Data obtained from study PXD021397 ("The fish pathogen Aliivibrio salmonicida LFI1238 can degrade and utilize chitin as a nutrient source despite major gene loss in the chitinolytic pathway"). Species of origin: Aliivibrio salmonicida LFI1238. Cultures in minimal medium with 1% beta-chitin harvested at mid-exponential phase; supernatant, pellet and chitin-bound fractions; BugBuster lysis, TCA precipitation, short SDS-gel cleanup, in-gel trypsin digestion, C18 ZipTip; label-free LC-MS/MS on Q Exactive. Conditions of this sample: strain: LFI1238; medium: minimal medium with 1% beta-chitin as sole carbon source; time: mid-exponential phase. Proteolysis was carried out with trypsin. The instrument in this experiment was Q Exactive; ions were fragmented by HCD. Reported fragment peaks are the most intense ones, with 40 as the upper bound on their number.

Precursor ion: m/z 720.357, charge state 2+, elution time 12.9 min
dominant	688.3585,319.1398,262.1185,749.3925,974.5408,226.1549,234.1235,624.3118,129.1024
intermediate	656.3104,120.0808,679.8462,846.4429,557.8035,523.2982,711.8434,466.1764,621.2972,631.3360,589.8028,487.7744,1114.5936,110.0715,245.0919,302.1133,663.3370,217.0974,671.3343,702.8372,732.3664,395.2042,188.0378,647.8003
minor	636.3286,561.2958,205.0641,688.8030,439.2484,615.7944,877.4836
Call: NFGM(ox)PKPEGYRK
Certainty: confident, 99%
Cleavages seen: 7 of 11
Protein's organism: Aliivibrio salmonicida
Measured neutral mass: 1438.699 Da
Order taken from the database: P7-E8, G9-K12
Ion assignments:
F immonium 120.0808
y1-H2O 129.1024
GM(ox) internal 205.0641
PK internal 226.1549
a2 234.1235
b2-NH3 245.0919
b2 262.1185
b3-NH3 302.1133
b3 319.1398
y7^2+ 439.2484
b4 466.1764
y8^2+ 487.7744
y4 523.2982
y10-CH4SO^2+ 557.8035
y9^2+ 561.2958
y10^2+ 589.8028
y11-CH4SO^2+ 631.3360
y11^2+ 663.3370
prec-CH4SO^2+ 688.3585
prec-NH3^2+ 711.8434
y6-NH3 732.3664
y6 749.3925
y7 877.4836
y8 974.5408
y10-CH4SO 1114.5936